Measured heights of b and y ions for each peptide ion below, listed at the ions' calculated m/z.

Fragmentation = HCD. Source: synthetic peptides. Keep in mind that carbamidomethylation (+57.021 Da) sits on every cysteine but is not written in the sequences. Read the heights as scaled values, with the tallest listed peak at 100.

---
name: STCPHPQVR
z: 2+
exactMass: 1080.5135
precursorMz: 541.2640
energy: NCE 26
peak_mz: [175.119,318.682,349.118,367.209,447.224,497.748,499.299,583.229,636.358,733.410]
relInt: [8.1,10.3,11.4,28.3,50.7,9.3,52.6,22.3,8.6,100.0]
assignment: ["y1","y5++","b3","y6++","y7++","y8++","y4","b5","y5","y6"]

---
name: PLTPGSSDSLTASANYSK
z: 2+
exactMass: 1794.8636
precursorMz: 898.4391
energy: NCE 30
peak_mz: [147.113,211.144,234.145,312.192,397.208,511.251,582.288,640.330,669.320,740.357,742.847,793.371,841.405,842.389,954.489,1041.521,1156.548,1243.580,1330.612,1387.634,1484.686,1585.734]
relInt: [18.6,82.8,16.2,64.6,9.4,12.7,7.3,5.4,19.4,13.0,100.0,46.0,25.6,8.3,8.4,16.7,12.7,16.2,8.2,8.0,78.3,11.2]
assignment: ["y1","b2","y2","b3","y3","y4","y5","b7","y6","y7","y15++","y16++","y8","b9","y9","y10","y11","y12","y13","y14","y15","y16"]

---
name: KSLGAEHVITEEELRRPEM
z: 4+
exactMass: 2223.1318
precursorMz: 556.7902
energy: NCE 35
peak_mz: [150.058,216.134,279.101,329.218,344.682,362.193,376.154,386.240,389.212,401.224,411.727,457.277,465.745,468.269,501.261,518.793,530.266,532.255,546.947,583.314,586.320,589.961,594.788,613.640,632.648,645.311,647.836,670.342,688.356,699.353,701.853,723.378,751.388,819.917,822.447,884.438,919.957,948.468]
relInt: [7.1,4.2,0.5,1.6,1.5,34.0,5.1,0.6,1.8,32.3,7.4,1.6,9.9,1.6,0.8,1.1,13.6,3.6,22.5,2.4,15.1,3.2,4.3,6.3,34.8,35.7,0.8,21.2,2.5,33.0,100.0,13.5,54.2,20.0,1.8,9.5,4.4,28.6]
assignment: ["y1","b2","y2","b3","y5++","b7++","y3","b4","b11+++","y6++","b8++","b5","y7++","b9++","y12+++","b10++","y8++","y4","y13+++","b11++","b6","y14+++","y9++","y15+++","y16+++","y10++","b12++","y17+++","y5","y18+++","y11++","b7","y12++","y13++","b8","y14++","y15++","y16++"]